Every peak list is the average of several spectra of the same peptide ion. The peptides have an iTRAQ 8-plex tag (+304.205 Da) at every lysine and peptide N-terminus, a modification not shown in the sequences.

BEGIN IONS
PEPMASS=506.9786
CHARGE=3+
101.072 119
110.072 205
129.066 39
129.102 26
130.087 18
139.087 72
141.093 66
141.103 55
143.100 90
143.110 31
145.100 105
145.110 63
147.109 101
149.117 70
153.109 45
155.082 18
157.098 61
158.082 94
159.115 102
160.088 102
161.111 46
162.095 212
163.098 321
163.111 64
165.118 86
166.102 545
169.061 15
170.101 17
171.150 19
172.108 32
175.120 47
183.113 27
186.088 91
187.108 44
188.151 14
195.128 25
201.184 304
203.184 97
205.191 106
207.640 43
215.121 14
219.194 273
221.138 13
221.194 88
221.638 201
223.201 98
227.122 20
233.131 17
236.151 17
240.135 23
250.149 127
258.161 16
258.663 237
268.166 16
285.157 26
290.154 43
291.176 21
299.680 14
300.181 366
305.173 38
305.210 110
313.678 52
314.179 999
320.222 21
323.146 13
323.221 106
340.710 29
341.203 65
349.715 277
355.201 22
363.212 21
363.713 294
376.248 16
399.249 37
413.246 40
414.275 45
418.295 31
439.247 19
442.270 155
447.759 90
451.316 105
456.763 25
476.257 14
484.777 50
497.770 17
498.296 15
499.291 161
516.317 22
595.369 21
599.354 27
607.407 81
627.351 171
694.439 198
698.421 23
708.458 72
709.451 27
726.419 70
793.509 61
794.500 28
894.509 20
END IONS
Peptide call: HGQVVSVGK (prob. 99%)
Mods: only the fixed ones
Chemical formula: C53[13C]14H115N19[15N]2O18
Calculated monoisotopic mass: 1517.9139 Da
Cleavages seen: 7 of 8
Protein: Phosphopentomutase (deoB, P0A6K6)
Location: 251-259
Protein's organism: Escherichia coli
Identified fragments:
451.316,y1 +K
607.407,y3 +VG
694.439,y4 +S
793.509,y5 +V
442.270,b1 +H
221.638,b1^2+
499.291,b2 +G
250.149,b2^2+
627.351,b3 +Q
314.179,b3^2+
726.419,b4 +V
363.713,b4^2+
413.246,b5^2+ +V
456.763,b6^2+ +S
305.173,b3-H2O^2+
355.201,b4-NH3^2+
894.509,b6-H2O
447.759,b6-H2O^2+
414.275,a1
599.354,a3
698.421,a4
285.157,internal GQV
101.072,immonium Q
110.072,immonium H
305.210,intact tag
794.500,y5 M+1

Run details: Organism(s): Escherichia coli. The fragmentation method was HCD.